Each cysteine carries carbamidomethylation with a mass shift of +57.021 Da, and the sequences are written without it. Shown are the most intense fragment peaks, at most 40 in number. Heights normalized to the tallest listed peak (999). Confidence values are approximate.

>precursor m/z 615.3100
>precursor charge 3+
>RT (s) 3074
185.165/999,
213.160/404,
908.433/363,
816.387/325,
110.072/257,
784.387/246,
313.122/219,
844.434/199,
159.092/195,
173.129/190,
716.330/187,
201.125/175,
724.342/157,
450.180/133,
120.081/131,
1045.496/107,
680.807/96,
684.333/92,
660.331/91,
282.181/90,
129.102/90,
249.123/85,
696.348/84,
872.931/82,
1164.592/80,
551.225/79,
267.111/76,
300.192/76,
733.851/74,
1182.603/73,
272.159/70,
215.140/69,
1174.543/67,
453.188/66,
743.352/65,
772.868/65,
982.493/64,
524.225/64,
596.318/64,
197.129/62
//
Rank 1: VLSLAWEHPFLTHM(ox)F
Estimated probability: 99%
Alternatives: n/a
Monoisotopic mass: 1842.9127 Da
Precursor error: -2.5 ppm
Bond coverage: 11 of 14
Taxon: Homo sapiens
Neutral mass: 1842.908 Da
Residues whose order the peaks leave open: P9-L11, M14-F15
Fragment annotation: 313.122 is y2, 450.180 is y3, 551.225 is y4, 908.433 is y7, 1045.496 is y8, 1174.543 is y9, 680.807 is y10^2, 716.330 is y11^2, 772.868 is y12^2, 816.387 is y13^2, 872.931 is y14^2, 213.160 is b2, 300.192 is b3, 249.123 is y2-64, 267.111 is y4-18^2, 844.434 is y7-64, 684.333 is y11-64^2, 784.387 is y13-64^2, 282.181 is b3-18, 185.165 is a2, 173.129 is int(LS-28), 197.129 is int(LT-18), 201.125 is int(LS), 215.140 is int(LT), 272.159 is int(SLA), 453.188 is int(WEH), 524.225 is int(AWEH), 596.318 is int(PFLTH), 743.352 is int(PFLTHM(ox)), 110.072 is imm H, 120.081 is imm F, 159.092 is imm W

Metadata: The sample originates from Homo sapiens. Fragmentation method: HCD.